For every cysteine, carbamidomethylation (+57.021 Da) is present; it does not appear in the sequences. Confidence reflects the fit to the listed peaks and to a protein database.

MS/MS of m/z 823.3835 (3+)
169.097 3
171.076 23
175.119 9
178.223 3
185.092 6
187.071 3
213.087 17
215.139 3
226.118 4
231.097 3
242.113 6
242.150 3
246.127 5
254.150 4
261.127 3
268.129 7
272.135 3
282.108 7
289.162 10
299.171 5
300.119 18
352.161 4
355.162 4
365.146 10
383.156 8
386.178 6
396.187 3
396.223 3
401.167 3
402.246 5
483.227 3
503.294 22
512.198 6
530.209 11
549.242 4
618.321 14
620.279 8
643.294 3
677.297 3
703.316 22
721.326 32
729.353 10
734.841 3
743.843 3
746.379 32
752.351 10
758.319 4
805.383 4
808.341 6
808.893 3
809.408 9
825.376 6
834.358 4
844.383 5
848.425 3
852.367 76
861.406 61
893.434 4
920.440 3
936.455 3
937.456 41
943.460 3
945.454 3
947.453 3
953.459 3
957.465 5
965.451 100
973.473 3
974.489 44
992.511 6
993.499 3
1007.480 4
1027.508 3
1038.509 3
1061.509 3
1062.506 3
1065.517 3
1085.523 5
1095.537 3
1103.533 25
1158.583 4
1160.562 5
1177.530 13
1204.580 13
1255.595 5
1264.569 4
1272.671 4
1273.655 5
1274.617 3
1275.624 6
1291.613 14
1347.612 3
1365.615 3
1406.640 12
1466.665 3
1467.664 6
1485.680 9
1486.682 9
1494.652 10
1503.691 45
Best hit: RNDYATMLPDSTEIDQDTINR (99%)
Modifications: none | Calculated mass: 2467.1285 Da | Precursor error: +0.1 ppm | Matched intensity: 77% | Bonds covered: 18 of 20 | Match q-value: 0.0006 | Protein match: Collagen alpha-2(VI) chain (COL6A2, P12110) | Neutral mass: 2467.129 Da
Assignments: y1+ at 175.119; PD-CO internal at 185.092; PD internal at 213.087; TI internal at 215.139; TE internal at 231.097; y2-NH3+ at 272.135; PDS-H2O internal at 282.108; y2+ at 289.162; PDS internal at 300.119; b6-H2O++ at 352.161; b3+ at 386.178; PDST internal at 401.167; y3+ at 402.246; b8++ at 483.227; y4+ at 503.294; PDSTE internal at 530.209; b4+ at 549.242; y5+ at 618.321; b5+ at 620.279; PDSTEI internal at 643.294; b6-H2O+ at 703.316; b6+ at 721.326; y6-NH3+ at 729.353; y13-NH3++ at 743.843; y6+ at 746.379; y13++ at 752.351; y14++ at 808.893; b7-H2O+ at 834.358; y7-NH3+ at 844.383; b7+ at 852.367; y7+ at 861.406; a8+ at 937.456; y8-NH3+ at 957.465; b8+ at 965.451; y8+ at 974.489; b9+ at 1062.506; y9-H2O+ at 1085.523; y9+ at 1103.533; b10+ at 1177.530; y10+ at 1204.580; b11+ at 1264.569; y11+ at 1291.613; b12+ at 1365.615; y12+ at 1406.640; a13+ at 1466.665; y13-H2O+ at 1485.680; y13-H2O+ iso1 at 1486.682; b13+ at 1494.652; y13+ at 1503.691

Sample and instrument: The sample is from Homo sapiens. enzyme=trypsin. The spectra come from Orbitrap Fusion Lumos, and fragmentation was by HCD.